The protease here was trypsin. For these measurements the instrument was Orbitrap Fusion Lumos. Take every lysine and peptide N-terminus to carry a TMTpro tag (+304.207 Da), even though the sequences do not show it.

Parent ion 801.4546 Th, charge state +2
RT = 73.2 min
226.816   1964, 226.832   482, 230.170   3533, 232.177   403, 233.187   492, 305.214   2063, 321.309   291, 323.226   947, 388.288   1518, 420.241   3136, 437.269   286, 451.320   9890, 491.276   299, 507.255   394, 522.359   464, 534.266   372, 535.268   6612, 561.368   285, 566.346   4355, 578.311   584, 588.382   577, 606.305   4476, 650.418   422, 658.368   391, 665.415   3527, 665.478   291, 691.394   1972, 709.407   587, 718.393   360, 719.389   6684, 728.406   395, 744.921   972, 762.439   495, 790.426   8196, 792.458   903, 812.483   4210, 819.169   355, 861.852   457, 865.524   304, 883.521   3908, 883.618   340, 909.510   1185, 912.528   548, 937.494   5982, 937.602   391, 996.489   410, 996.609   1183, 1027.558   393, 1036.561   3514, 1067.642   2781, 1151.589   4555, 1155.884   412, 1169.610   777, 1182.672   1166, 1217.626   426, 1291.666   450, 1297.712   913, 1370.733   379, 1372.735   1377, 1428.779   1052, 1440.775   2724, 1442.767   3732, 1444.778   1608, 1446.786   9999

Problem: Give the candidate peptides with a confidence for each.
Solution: DDALAFVDK (0.99)

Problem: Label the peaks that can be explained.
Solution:
451.320,y1 +K
566.346,y2 +D
665.415,y3 +V
812.483,y4 +F
883.521,y5 +A
996.609,y6 +L
1067.642,y7 +A
1182.672,y8 +D
420.241,b1 +D
535.268,b2 +D
606.305,b3 +A
719.389,b4 +L
790.426,b5 +A
937.494,b6 +F
1036.561,b7 +V
1151.589,b8 +D
578.311,a3
691.394,a4
305.214,cleaved tag

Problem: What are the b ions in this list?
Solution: b1, b2, b3, b4, b5, b6, b7 and b8.

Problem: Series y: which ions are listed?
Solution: y1, y2, y3, y4, y5, y6, y7 and y8.

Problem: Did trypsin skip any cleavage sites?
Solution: There are none.

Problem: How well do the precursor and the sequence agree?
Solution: Error -0.7 ppm vs. calculated m/z 801.4552.